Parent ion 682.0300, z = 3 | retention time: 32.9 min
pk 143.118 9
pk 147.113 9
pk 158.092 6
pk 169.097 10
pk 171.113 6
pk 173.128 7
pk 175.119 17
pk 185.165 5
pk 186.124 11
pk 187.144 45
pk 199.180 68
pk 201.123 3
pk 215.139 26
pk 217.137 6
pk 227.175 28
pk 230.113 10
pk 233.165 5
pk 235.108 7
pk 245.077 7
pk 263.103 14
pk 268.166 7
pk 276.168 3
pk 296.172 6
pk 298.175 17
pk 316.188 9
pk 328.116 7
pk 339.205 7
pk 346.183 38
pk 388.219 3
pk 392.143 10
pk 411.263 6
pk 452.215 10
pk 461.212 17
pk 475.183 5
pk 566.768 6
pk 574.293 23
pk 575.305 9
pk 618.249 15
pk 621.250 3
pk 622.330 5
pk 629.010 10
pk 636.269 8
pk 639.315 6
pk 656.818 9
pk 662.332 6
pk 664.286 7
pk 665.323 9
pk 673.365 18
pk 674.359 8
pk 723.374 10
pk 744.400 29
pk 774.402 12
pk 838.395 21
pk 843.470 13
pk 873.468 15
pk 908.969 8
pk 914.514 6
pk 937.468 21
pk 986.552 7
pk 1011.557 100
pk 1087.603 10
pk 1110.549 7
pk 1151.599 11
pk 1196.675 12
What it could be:
  LLFDETQ(deam)GKPAVAVIDNGR [possible]
  LLFDETQGKPAVAVIDNGR at M+1 [possible]
Fragment ions (top candidate): y10+ (1011.557) | a2+ (199.180) | y3+ (346.183) | y7+ (744.400) | b2+ (227.175) | y5+ (574.293) | y6+ (673.365) | y1+ (175.119) | y4+ (461.212) | FD internal (263.103) | y8+ (843.470) | y12+ (1196.675) | GK internal (186.124) | PA internal (169.097) | FDE internal (392.143) | AV-CO internal (143.118) | DE internal (245.077) | PAV internal (268.166) | FD-CO internal (235.108) | PAVA internal (339.205) | y9+ (914.514) | y1-NH3+ (158.092) | AV internal (171.113)

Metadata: Sample species: Homo sapiens. Sample conditions: material: lung tissue; clinical group: lung squamous cell carcinoma tumor; method: label-free LC-MS/MS, Q Exactive, basic reversed-phase fractionation; fraction: bRPLC fraction 12. The proteins underwent trypsin digestion. Ion dissociation was performed by HCD.